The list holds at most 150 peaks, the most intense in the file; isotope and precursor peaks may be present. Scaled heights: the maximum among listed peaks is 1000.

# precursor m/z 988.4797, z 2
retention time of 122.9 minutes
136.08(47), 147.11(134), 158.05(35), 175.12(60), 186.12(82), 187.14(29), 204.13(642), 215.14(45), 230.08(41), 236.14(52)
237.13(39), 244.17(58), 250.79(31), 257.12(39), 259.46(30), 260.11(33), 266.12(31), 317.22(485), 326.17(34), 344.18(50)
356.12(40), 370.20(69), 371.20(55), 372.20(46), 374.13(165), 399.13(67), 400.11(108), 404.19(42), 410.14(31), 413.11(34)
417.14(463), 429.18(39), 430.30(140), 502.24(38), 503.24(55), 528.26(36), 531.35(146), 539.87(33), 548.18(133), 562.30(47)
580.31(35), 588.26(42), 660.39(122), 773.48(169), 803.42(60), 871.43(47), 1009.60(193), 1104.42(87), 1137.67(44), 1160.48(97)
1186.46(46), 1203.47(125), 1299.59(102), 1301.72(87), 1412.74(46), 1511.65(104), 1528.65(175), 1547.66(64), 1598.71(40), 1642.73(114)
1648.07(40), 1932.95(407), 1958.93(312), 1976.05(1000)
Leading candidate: (+43.01)-GSNDMQYQHVIETLIGK
Probability correct: 0.80
Observed mass: 1974.945 Da
Fragment annotation: 136.08 (Y immonium), 147.11 (y1), 186.12 (y2-H2O), 187.14 (internal TL-CO), 204.13 (y2), 215.14 (internal TL), 230.08 (internal ND), 237.13 (internal HV), 260.11 (internal MQ), 266.12 (internal QH), 317.22 (y3), 326.17 (internal IET-H2O), 344.18 (internal IET), 399.13 (b4-H2O), 400.11 (b4-NH3), 417.14 (b4), 430.30 (y4), 528.26 (internal YQHV), 531.35 (y5), 548.18 (b5), 660.39 (y6), 773.48 (y7), 1009.60 (y9), 1104.42 (b9), 1137.67 (y10), 1186.46 (b10-NH3), 1203.47 (b10), 1528.65 (b13-H2O), 1642.73 (b14-NH3)

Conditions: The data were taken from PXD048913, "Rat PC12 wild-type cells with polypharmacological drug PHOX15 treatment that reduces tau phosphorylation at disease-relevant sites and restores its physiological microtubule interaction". Organism(s): Rattus norvegicus. The sample was digested using trypsin. Measurements were performed with Q Exactive as the instrument.